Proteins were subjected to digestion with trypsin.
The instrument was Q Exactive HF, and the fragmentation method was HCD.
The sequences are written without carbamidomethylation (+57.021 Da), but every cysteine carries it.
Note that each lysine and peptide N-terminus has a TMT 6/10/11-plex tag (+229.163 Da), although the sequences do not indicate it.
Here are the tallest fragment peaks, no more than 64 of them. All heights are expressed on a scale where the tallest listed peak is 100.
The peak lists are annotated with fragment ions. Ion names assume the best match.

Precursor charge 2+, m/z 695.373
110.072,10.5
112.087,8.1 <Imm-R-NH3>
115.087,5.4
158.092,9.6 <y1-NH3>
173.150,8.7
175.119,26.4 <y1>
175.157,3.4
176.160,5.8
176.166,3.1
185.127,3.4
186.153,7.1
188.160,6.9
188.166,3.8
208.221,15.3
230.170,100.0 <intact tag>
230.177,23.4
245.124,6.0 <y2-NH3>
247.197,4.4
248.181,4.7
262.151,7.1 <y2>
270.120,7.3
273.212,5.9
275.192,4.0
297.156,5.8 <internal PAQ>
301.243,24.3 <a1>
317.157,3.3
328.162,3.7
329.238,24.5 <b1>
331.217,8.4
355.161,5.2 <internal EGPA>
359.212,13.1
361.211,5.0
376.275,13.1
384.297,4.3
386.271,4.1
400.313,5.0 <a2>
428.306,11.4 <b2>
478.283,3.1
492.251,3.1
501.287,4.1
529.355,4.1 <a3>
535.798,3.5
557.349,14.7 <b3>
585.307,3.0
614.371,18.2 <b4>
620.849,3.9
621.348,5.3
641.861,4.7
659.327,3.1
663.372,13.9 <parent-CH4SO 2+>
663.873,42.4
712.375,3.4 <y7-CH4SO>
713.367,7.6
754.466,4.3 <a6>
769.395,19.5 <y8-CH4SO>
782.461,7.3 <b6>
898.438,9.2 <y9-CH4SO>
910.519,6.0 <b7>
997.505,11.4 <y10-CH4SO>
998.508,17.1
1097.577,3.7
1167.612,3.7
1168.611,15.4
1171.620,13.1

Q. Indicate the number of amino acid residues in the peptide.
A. Residue count: 11.

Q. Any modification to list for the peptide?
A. Yes, this peptide has oxidation on M9.

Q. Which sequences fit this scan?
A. VVEGPAQAM(+15.99)SR
Estimated confidence: 99%

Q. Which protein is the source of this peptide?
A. Apolipoprotein L2 (APOL2, Q9BQE5), residues 260 to 270.

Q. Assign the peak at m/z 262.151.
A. The peak at m/z 262.151 belongs to y2, i.e. the last 2 residues (SR), charge 1+.

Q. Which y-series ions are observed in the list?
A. y1 and y2.